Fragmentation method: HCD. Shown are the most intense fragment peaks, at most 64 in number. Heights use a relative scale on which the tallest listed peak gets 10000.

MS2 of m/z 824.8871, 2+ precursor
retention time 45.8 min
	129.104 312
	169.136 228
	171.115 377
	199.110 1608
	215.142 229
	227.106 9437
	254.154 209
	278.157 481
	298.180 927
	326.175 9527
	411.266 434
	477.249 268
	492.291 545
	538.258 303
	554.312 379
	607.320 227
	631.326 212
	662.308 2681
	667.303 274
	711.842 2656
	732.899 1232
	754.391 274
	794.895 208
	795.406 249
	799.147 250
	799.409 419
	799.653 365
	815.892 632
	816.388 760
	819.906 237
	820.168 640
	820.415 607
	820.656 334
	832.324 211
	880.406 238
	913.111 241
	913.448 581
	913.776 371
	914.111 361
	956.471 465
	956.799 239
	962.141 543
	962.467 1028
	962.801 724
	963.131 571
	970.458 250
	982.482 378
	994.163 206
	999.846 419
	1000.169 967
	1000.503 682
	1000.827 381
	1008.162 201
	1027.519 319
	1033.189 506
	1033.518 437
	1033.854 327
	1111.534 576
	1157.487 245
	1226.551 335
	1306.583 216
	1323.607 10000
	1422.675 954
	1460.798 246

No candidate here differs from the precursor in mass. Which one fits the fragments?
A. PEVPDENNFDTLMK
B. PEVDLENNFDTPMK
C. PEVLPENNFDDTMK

PEVPDENNFDTLMK (A). b and y ion matches: 15 for A, 7 for B and 7 for C.

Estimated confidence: 0.99
Peak labels: 129.104 = y1-H2O; 199.110 = a2; 215.142 = internal TL; 227.106 = b2; 278.157 = y2; 298.180 = a3; 326.175 = b3; 492.291 = y4; 538.258 = b5; 607.320 = y5; 662.308 = y11^2+; 667.303 = b6; 711.842 = y12^2+; 754.391 = y6; 815.892 = parent-H2O^2+; 816.388 = parent-H2O^2+ iso1; 982.482 = y8; 1157.487 = b10; 1226.551 = y10; 1306.583 = y11-NH3; 1323.607 = y11; 1422.675 = y12